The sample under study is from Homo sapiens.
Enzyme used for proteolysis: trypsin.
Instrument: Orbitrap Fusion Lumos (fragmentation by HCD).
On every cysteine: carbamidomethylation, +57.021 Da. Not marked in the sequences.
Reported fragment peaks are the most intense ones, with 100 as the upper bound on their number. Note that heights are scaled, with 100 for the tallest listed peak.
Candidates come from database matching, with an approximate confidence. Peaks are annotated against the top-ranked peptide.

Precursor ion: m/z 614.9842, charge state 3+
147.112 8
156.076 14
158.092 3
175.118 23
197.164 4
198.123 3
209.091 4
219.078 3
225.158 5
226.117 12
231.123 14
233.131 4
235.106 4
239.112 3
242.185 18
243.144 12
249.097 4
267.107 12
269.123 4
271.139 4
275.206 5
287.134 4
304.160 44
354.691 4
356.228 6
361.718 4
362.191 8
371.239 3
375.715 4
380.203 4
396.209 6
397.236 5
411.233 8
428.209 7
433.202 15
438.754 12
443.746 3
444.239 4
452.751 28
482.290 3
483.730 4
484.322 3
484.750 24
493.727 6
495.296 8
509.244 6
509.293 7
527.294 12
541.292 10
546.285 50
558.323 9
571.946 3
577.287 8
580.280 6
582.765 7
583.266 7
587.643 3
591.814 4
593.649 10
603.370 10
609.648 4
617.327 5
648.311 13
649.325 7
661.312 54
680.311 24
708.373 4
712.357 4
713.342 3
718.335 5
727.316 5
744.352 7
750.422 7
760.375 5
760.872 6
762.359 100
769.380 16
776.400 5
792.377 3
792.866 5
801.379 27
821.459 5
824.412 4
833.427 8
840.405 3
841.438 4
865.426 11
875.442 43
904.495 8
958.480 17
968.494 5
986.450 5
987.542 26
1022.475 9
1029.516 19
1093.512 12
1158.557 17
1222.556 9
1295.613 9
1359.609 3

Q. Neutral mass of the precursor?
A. With 1.00728 as the proton mass, (m/z − 1.00728) × 3 = 1841.931 Da.

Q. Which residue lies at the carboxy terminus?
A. That is arginine (R).

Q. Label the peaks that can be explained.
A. 158.092 y1-NH3 | 175.118 y1 | 219.078 int(AM[Oxidation]) | 225.158 b2-NH3 | 239.112 int(HE-CO) | 242.185 b2 | 243.144 int(KN) | 249.097 int(HE-H2O) | 267.107 int(HE) | 287.134 y2-NH3 | 304.160 y2 | 356.228 b3 | 371.239 int(KNK) | 375.715 b6++ | 380.203 int(NKH) | 411.233 b7++ | 433.202 y3 | 484.322 b4 | 484.750 b8++ | 509.244 int(NKHE) | 541.292 b9++ | 546.285 y4 | 577.287 y14+++ | 591.814 b10++ | 593.649 precursor-CH4SO+++ | 603.370 b5-H2O | 648.311 y11-CH4SO++ | 649.325 b11++ | 661.312 y5 | 680.311 y11++ | 712.357 y12-CH4SO++ | 744.352 y12++ | 750.422 b6 | 762.359 y6 | 769.380 y13-CH4SO++ | 792.377 y13-H2O++ | 792.866 y13-NH3++ | 801.379 y13++ | 821.459 b7 | 833.427 y14-CH4SO++ | 865.426 y14++ | 875.442 y7 | 904.495 b8-CH4SO | 958.480 y8-CH4SO | 968.494 b8 | 1022.475 y8 | 1029.516 y9-CH4SO | 1093.512 y9 | 1158.557 y10-CH4SO | 1222.556 y10 | 1295.613 y11-CH4SO | 1359.609 y11

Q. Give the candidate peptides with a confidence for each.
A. {"LKNKHEAM[Oxidation]ITDLEER": "99%"}